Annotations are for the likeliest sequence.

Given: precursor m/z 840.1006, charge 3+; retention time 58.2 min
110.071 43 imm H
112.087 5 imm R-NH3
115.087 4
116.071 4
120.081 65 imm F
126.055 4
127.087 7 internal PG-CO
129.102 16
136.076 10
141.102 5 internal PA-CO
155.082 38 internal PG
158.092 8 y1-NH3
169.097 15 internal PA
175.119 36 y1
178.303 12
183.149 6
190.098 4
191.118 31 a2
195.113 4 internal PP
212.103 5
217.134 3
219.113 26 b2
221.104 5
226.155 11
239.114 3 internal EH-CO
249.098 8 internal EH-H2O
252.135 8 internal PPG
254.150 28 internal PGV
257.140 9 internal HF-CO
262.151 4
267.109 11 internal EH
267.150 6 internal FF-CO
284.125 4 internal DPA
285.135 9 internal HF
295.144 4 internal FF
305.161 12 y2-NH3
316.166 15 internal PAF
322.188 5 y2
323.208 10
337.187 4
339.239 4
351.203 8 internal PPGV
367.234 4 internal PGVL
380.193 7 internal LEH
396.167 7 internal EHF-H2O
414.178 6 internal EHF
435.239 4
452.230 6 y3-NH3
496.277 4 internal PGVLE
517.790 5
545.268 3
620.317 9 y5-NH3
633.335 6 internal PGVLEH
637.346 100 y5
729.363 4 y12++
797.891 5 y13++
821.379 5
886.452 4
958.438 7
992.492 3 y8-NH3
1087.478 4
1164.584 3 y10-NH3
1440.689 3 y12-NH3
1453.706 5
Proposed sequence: FALPPGVLEHFETATRDPAFFR - very likely, 90%
Modifications: none
Formula: C119H172N30O31
Calculated mass: 2517.2805 Da
Mass error: -0.2 ppm
Intensity explained: 80%
Bond coverage: 6 of 21
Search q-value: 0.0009
Precursor neutral mass: 2517.280 Da
Stretches of unproven order: F1-A2, L3-E9, F11-D17, P18-F20

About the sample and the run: The specimen is from Scylla paramamosain. Cleaved with trypsin. Tandem mass spectra were obtained on Orbitrap Fusion Lumos by means of HCD fragmentation.